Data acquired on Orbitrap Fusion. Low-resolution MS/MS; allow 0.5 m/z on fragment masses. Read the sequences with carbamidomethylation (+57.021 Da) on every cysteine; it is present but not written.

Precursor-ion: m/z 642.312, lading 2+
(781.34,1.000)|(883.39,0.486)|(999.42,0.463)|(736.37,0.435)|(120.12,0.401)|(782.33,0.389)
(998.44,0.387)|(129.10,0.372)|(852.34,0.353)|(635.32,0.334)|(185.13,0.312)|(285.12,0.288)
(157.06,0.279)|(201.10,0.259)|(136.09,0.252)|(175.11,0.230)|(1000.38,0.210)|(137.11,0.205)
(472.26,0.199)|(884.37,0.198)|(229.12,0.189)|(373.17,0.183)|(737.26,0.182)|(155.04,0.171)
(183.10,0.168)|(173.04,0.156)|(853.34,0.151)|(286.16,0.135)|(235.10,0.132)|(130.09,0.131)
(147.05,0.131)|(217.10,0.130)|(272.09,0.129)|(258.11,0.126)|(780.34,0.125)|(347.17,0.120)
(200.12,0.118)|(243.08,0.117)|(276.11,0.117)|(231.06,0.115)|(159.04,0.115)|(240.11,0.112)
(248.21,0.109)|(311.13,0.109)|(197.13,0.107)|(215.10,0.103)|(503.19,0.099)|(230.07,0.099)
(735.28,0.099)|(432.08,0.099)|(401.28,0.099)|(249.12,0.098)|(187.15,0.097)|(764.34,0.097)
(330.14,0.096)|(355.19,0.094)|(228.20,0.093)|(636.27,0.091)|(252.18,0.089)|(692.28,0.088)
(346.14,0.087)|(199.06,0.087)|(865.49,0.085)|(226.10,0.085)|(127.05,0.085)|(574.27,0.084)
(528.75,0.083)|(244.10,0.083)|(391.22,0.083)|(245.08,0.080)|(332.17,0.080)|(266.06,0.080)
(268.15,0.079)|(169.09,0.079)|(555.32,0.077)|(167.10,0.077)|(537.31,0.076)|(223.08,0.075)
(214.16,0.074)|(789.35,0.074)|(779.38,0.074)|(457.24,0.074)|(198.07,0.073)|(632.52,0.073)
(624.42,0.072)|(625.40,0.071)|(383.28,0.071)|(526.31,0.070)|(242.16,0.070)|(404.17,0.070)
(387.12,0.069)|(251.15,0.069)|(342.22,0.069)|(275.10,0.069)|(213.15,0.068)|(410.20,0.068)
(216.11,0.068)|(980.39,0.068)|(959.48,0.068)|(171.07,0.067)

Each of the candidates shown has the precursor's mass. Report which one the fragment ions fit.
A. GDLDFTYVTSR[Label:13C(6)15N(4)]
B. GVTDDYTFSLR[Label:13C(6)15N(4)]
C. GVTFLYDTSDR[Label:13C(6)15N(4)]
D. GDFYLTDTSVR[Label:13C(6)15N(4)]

A, i.e. GDLDFTYVTSR[Label:13C(6)15N(4)].

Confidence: firm
Labelled peaks:
mz,ion
120.12,imm(F)
136.09,imm(Y)
155.04,b2-H2O
167.10,y1-H2O
173.04,b2
185.13,y1
258.11,a3
268.15,b3-H2O
272.09,y2
286.16,b3
355.19,y3-H2O
373.17,y3
383.28,b4-H2O
401.28,b4
472.26,y4
635.32,y5
636.27,y5 M+1
736.37,y6
737.26,y6 M+1
883.39,y7
884.37,y7 M+1
980.39,y8-H2O
998.44,y8